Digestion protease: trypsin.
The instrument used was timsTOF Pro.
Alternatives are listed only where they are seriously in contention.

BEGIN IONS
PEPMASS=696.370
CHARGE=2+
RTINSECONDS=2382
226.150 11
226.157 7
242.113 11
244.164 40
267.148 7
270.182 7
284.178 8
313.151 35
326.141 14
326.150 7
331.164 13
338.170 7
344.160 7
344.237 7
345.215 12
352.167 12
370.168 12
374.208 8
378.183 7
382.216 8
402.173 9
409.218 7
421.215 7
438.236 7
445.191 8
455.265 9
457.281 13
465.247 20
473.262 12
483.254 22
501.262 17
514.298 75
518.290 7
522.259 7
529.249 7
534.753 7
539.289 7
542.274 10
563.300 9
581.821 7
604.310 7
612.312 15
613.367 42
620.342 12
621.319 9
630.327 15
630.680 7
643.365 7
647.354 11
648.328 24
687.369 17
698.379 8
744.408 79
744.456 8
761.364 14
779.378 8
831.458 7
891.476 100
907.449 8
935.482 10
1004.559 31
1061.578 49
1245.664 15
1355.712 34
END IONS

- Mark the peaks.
  y2 +PK = 244.164 | y5 +GGV = 457.281 | y6 +G = 514.298 | y7 +V = 613.367 | y8 +M = 744.408 | y9 +F = 891.476 | y10 +L = 1004.559 | y11 +G = 1061.578 | y12^2 +T = 581.821 | b4 = 331.164 | b6 +GL = 501.262 | b7 +F = 648.328 | b8 +M = 779.378 | b10 +VG = 935.482 | y2-H2O = 226.157 | y13-H2O = 1245.664 | b4-H2O = 313.151 | b5-H2O = 370.168 | b6-H2O = 483.254 | b7-H2O = 630.327 | b8-H2O = 761.364 | a7 = 620.342 | prec-H2O^2 = 687.369 | internal FMV = 378.183

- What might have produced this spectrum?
  #1 AGTTGLFMVGGGVPK 0.99